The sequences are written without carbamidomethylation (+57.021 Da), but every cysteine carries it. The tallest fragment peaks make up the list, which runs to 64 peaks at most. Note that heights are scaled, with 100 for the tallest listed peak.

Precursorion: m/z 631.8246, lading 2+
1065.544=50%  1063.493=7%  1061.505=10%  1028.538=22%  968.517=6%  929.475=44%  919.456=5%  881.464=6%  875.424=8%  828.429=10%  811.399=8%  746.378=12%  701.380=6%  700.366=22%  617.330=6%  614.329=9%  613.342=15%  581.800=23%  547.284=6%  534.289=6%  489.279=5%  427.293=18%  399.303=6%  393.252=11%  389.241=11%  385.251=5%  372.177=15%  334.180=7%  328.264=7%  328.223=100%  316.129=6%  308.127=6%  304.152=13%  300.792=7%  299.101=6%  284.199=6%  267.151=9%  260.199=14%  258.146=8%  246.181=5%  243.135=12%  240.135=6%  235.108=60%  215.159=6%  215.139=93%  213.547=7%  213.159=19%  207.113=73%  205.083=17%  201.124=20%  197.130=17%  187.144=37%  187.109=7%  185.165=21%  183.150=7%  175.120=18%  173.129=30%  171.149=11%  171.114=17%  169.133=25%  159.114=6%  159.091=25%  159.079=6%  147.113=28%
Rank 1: AYVTQSGYFVK
P(correct): 0.99
Mods: none
Formula: C60H87N13O17
Error: +0.3 ppm
Cleavages seen: 8 of 10
Source protein: ADP-ribosylhydrolase ARH1 (Adprh, Q02589)
Precursor neutral mass: 1261.635 Da
Order not fixed by the main ion series: A1-Y2, G7-Y8
Peak annotations:
- 147.113: y1
- 207.113: a2
- 235.108: b2
- 246.181: y2
- 308.127: internal SGY
- 334.180: b3
- 393.252: y3
- 613.342: y5
- 700.366: y6
- 811.399: y7-NH3
- 828.429: y7
- 929.475: y8
- 1028.538: y9

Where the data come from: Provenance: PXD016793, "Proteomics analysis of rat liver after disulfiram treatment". Organism: Rattus norvegicus. Recorded for this sample: strain: Sprague-Dawley; material: liver; treatment: none (standard diet alone); dose: 0 mg/kg body weight; medium: standard diet; time: 12 weeks. Peptides were generated by digestion with trypsin. MS/MS on Q Exactive, fragmentation by HCD.